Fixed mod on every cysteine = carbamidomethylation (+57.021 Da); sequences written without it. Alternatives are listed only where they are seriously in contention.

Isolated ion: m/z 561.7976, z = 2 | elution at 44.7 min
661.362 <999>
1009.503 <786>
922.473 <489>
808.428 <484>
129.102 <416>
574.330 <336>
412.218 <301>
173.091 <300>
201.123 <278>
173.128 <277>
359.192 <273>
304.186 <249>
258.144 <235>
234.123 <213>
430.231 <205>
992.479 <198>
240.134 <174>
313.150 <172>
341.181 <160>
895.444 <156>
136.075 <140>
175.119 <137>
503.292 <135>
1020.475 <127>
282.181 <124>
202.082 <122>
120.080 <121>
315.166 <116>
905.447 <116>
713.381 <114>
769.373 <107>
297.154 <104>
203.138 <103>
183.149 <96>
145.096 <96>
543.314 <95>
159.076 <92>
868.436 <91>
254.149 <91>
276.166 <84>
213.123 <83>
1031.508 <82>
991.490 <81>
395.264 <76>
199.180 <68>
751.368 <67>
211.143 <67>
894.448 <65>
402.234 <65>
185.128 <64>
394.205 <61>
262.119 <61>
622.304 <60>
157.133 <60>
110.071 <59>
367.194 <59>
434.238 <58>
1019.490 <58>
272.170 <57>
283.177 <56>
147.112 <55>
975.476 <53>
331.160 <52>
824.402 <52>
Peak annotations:
- y1 +R, 175.119
- y2 +T, 276.166
- y4 +NL, 503.292
- y5 +A, 574.330
- y6 +S, 661.362
- y7 +F, 808.428
- y8 +N, 922.473
- y9 +S, 1009.503
- b2 +IS, 201.123
- b3 +N, 315.166
- y8-17, 905.447
- y9-18, 991.490
- y9-17, 992.479
- b3-18, 297.154
- a2, 173.128
- internal SA, 159.076
- internal SN, 202.082
- internal NF-28, 234.123
- internal NF, 262.119
- immonium F, 120.080
Possible sequences: {"ISNFSANLTR": "99%"}
Modifications: none
Error: -2.0 ppm
Intensity explained: 50%
Backbone bonds with an ion: 8 of 9
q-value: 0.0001
Taxon: Homo sapiens
Observed mass: 1121.581 Da

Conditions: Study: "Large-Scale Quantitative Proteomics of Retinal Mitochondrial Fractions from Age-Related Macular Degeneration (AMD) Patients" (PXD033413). Taxonomy: Homo sapiens. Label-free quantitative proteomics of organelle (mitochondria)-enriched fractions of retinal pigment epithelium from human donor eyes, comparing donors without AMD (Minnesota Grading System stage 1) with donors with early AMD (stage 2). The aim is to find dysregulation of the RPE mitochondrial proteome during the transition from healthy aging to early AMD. The digest was prepared with trypsin. The spectra were recorded on Orbitrap Fusion Lumos.